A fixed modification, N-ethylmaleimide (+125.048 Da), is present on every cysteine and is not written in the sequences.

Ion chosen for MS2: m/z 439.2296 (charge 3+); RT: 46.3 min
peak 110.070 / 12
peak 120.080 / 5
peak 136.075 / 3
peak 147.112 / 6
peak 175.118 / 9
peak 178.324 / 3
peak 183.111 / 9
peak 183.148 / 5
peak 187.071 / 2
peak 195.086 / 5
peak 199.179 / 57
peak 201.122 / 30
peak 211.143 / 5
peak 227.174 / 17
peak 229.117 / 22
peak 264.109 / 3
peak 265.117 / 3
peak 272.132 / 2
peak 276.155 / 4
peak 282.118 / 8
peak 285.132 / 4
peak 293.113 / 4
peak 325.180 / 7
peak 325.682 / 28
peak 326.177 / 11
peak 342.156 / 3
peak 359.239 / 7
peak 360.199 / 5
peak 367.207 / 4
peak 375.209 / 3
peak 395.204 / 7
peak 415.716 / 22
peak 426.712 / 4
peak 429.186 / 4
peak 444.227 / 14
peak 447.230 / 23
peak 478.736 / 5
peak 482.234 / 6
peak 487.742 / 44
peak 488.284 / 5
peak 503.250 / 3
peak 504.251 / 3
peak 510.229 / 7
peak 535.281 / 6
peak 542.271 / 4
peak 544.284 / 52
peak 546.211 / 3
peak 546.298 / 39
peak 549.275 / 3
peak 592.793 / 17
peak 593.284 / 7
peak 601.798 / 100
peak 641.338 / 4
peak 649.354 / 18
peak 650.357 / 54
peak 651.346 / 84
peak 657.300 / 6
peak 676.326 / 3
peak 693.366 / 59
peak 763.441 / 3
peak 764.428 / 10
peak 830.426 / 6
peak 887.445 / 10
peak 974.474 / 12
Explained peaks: 175.12 [y1 +R] | 360.20 [y3 +AN] | 447.23 [y4 +S] | 546.30 [y5 +V] | 693.37 [y6 +F] | 830.43 [y7 +H] | 415.72 [y7++] | 887.45 [y8 +G] | 444.23 [y8++] | 974.47 [y9 +S] | 487.74 [y9++] | 544.28 [y10++ +L] | 601.80 [y11++ +D] | 229.12 [b2 +ID] | 272.13 [y2-NH3] | 535.28 [y10-H2O++] | 592.79 [y11-H2O++] | 593.28 [y11-NH3++] | 201.12 [a2] | 195.09 [internal GH] | 264.11 [internal SGH-H2O] | 282.12 [internal SGH] | 285.13 [internal HF] | 342.16 [internal GHF] | 395.20 [internal LSGH] | 429.19 [internal SGHF] | 110.07 [H immonium] | 120.08 [F immonium]
Call: IDLSGHFVSANR
Certainty: almost certain
Runners-up: n/a
Calculated monoisotopic mass: 1314.6680 Da | Cleavages seen: 10 of 11 | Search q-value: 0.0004 | Species: Rhodotorula toruloides | Order taken from the database: A10-N11
Looks chimeric with: IIYELAR (2+), giving 227.17 [b2] | 359.24 [y3] | 488.28 [y4] | 651.35 [y5] | 764.43 [y6]

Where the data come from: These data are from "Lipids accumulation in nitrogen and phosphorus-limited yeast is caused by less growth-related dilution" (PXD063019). The study's record names Yarrowia lipolytica and Rhodotorula toruloides. Sample details: strain: IFO0880; material: cells; method: label-free data-dependent acquisition, Orbitrap Fusion Lumos. The digestion used trypsin. Peptides were fragmented with HCD.